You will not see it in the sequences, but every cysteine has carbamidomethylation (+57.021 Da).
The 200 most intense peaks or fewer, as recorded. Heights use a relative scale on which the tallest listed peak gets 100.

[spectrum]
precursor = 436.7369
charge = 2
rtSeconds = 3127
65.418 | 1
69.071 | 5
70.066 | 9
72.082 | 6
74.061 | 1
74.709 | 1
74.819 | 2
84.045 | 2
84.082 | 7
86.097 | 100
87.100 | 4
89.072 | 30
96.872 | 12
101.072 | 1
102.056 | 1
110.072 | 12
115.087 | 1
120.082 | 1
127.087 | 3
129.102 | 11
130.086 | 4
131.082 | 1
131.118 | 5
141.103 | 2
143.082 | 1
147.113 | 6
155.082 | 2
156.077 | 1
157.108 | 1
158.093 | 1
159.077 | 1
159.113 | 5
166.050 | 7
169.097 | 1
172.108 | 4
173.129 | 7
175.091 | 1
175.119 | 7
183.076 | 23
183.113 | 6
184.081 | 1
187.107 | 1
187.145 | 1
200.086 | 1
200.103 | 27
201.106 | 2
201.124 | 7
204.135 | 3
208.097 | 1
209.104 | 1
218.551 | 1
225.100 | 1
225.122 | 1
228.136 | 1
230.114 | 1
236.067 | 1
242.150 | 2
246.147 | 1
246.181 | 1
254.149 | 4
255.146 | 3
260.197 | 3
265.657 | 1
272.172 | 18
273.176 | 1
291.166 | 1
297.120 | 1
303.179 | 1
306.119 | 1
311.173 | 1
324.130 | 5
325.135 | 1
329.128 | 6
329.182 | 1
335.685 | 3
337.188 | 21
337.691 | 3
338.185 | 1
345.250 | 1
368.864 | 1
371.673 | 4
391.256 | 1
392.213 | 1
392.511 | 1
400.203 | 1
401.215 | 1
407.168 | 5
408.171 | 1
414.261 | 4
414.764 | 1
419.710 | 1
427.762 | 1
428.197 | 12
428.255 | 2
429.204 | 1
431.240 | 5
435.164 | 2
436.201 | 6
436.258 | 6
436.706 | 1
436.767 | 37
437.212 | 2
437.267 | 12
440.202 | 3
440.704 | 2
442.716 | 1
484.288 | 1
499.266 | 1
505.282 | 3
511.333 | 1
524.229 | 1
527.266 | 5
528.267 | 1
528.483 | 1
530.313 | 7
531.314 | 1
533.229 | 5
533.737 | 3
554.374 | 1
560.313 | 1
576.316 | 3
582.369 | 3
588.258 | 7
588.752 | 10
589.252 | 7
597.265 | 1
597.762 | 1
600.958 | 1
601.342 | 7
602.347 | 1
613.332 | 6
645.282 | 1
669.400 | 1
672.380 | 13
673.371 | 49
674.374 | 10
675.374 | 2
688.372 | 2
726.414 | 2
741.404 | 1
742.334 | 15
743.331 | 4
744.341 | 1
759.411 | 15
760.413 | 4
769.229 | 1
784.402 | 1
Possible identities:
#1 AQPACVVK: 0.99
PTMs: only the fixed ones
Chemical formula: C37H65N11O11S
Calculated monoisotopic mass: 871.4586 Da
Precursor error: +0.8 ppm
Explained intensity: 30%
Peak identities: 70.066 immonium P, 72.082 immonium V, 84.045 immonium Q-NH3, 84.082 immonium K-NH3, 101.072 immonium Q, 129.102 y1-H2O, 130.086 y1-NH3, 147.113 y1, 172.108 a2, 183.076 b2-NH3, 184.081 b2-NH3 iso1, 200.103 b2, 201.106 b2 iso1, 246.181 y2, 329.128 int(PAC), 337.188 y6²⁺, 337.691 y6²⁺ iso1, 345.250 y3, 401.215 y7²⁺, 428.197 int(PACV), 505.282 y4, 527.266 int(PACVV), 528.267 int(PACVV) iso1, 576.316 y5, 673.371 y6, 674.374 y6 iso1, 675.374 y6 iso2, 784.402 y7-NH3

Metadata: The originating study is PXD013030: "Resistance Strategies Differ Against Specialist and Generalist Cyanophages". The sample: organism: Synechococcus; treatment: cyanophage infection. Protease: trypsin. Acquisition details: instrument Q Exactive, fragmentation HCD.